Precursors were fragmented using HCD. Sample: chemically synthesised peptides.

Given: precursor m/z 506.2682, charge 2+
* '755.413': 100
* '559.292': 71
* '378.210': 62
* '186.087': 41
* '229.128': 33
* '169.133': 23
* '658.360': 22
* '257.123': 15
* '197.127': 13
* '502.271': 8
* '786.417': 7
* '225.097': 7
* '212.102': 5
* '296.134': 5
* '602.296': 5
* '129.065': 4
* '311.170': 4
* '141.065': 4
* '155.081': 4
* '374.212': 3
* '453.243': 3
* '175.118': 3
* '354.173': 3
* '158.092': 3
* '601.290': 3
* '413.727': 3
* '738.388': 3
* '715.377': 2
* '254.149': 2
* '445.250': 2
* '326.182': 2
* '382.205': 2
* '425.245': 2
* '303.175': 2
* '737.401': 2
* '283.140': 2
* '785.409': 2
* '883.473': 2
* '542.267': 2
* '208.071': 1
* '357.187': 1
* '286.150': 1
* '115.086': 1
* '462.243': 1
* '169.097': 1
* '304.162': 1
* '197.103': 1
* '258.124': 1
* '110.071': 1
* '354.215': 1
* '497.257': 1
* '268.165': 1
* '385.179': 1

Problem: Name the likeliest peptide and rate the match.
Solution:
1. AGGAPVGGAAGAR (prob. 99%)

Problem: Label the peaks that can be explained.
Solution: b2 (129.065); a3 (158.092); internal AP (169.097); internal PV-CO (169.133); y1 (175.118); b3 (186.087); internal PV (197.127); y2-NH3 (229.128); internal PVG (254.149); b4 (257.123); internal APV (268.165); internal GGAP (283.140); y3-NH3 (286.150); y3 (303.175); internal PVGG (311.170); a5 (326.182); b5 (354.173); y4-NH3 (357.187); y4 (374.212); y9²⁺ (378.210); internal PVGGA (382.205); y10²⁺ (413.727); a6 (425.245); y5 (445.250); b6 (453.243); prec-H2O²⁺ (497.257); y6 (502.271); y7-NH3 (542.267); y7 (559.292); y8 (658.360); y9-NH3 (738.388); y9 (755.413); y11 (883.473)